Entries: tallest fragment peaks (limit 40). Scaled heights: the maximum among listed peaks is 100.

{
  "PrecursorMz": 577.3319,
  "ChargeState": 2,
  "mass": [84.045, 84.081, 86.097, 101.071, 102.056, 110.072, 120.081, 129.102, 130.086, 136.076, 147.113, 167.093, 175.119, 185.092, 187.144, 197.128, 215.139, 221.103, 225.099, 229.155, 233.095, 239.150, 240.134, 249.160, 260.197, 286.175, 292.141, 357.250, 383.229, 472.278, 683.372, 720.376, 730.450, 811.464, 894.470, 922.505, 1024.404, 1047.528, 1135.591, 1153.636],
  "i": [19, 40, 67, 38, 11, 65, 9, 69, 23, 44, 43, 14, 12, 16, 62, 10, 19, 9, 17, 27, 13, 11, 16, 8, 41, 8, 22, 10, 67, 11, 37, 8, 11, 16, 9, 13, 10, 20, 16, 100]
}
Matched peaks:
ion	m/z
y_1	147.113
y_2	260.197
y_4	472.278
y_6	683.372
y_7	811.464
b_2	215.139
b_8	894.470
y_1-H2O	129.102
y_1-NH3	130.086
y_8-NH3	922.505
b_2-H2O	197.128
a_2	187.144
immonium Q-NH3	84.045
immonium K-NH3	84.081
immonium L/I	86.097
immonium Q	101.071
Proposed peptide: TLQKPNPDLK (99%)
Modifications: none
Elemental formula: C51H88N14O16
Source protein: Talin-1 (Tln1, P26039)
Taxon: Mus musculus
Residues whose order the peaks leave open: T1-L2, P5-N6, P7-D8

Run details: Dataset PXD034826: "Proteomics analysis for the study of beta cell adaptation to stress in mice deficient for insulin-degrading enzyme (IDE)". Organism(s): Mus musculus. Recorded for this sample: strain: NOD; material: pancreatic islets. The proteins were cleaved with trypsin. MS/MS acquired on timsTOF. Where isotope peaks gave a fragment's charge, it was converted to its singly charged m/z.